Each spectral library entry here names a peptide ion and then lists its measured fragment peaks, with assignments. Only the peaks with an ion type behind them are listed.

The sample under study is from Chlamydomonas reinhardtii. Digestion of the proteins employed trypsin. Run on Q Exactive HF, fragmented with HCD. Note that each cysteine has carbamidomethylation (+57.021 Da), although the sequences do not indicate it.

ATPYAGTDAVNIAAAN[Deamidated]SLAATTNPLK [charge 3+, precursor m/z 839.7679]
145.097 262 a2
147.113 205 y1
173.092 324 b2
214.119 237 internal AAA
332.161 250 internal PYA
357.250 657 y3
388.186 291 internal ATTN
471.292 246 y4
504.244 172 b5
572.343 182 y5
605.255 203 internal PYAGTD
673.390 429 y6
744.424 720 y7
815.464 805 y8
928.548 506 y9
1007.527 215 y21^2
1015.583 239 y10
1061.488 328 b11
1130.605 999 y11
1201.643 660 y12
1272.681 469 y13
1343.714 280 y14
Estimated confidence: high

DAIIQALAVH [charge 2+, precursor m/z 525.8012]
101.071 67 immonium Q
110.072 244 immonium H
156.077 999 y1
157.133 53 internal AI-CO
159.076 345 a2
185.129 113 internal AI
187.071 547 b2
199.180 216 internal II-CO
200.103 66 internal QA
227.176 62 internal II
237.135 46 y2-H2O
242.150 168 internal IQ
255.146 318 y2
256.167 156 internal ALA
272.160 167 a3
284.196 36 internal LAV
300.155 496 b3
313.187 224 internal IQA
326.182 258 y3
355.233 103 internal IIQ
384.224 179 internal QALA
413.238 41 b4
426.272 36 internal AIIQ
439.267 126 y4
510.303 252 y5
621.336 207 y6-NH3
638.363 130 y6
751.446 187 y7
Estimated confidence: high

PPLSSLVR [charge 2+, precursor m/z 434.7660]
112.088 16 immonium R-NH3
158.092 36 y1-NH3
167.118 56 a2
175.119 255 y1
183.149 579 internal PL-CO
195.113 55 b2
201.123 19 internal LS
211.144 199 internal PL
213.160 10 internal LV
257.161 43 y2-NH3
270.145 25 internal LSS-H2O
274.187 28 y2
280.168 16 internal PLS-H2O
288.155 27 internal LSS
298.176 49 internal PLS
308.196 25 b3
370.244 15 y3-NH3
377.235 68 y7-H2O^2
385.208 25 internal PLSS
386.240 345 y7^2
387.225 17 internal SSLV
387.272 20 y3
425.761 10 prec-H2O^2
474.303 95 y4
482.263 13 b5
498.292 23 internal PLSSL
543.325 27 y5-H2O
544.314 23 y5-NH3
561.335 817 y5
577.335 16 b6-H2O
595.343 21 b6
597.360 18 internal PLSSLV
656.405 26 y6-H2O
674.419 513 y6
753.465 37 y7-H2O
754.451 55 y7-NH3
771.472 999 y7
Estimated confidence: high

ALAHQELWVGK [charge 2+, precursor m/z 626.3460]
110.072 536 immonium H
129.102 666 y1-H2O
130.087 190 y1-NH3
147.113 256 y1
157.134 373 a2
159.091 341 immonium W
185.128 316 b2
186.124 190 y2-H2O
204.134 999 y2
303.202 419 y3
365.230 165 a4
393.225 115 b4
489.282 104 y4
498.766 147 y8^2
534.286 88 y9^2
602.361 90 y5
650.327 267 b6
763.410 408 b7
859.464 98 y7
860.463 103 y7 M+1
1067.566 135 y9
Estimated confidence: high

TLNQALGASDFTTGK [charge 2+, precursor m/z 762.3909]
101.071 72 immonium Q
120.081 61 immonium F
129.102 65 y1-H2O
130.086 44 y1-NH3
147.113 79 y1
187.144 999 a2
200.103 68 internal QA
204.134 217 y2
215.139 509 b2
228.135 83 internal LN
243.109 739 internal NQ
305.182 263 y3
311.171 67 b3-H2O
314.146 376 internal NQA
329.184 180 b3
356.194 55 internal LNQ
406.230 277 y4
427.229 51 internal LNQA
440.215 40 b4-NH3
457.241 107 b4
510.268 127 b5-H2O
511.252 80 b5-NH3
528.281 169 b5
553.297 200 y5
668.323 102 y6
755.357 253 y7
826.395 189 y8
865.397 59 y9-H2O
883.414 927 y9
996.500 554 y10
1067.535 379 y11
1178.562 76 y12-NH3
1195.599 53 y12
Estimated confidence: high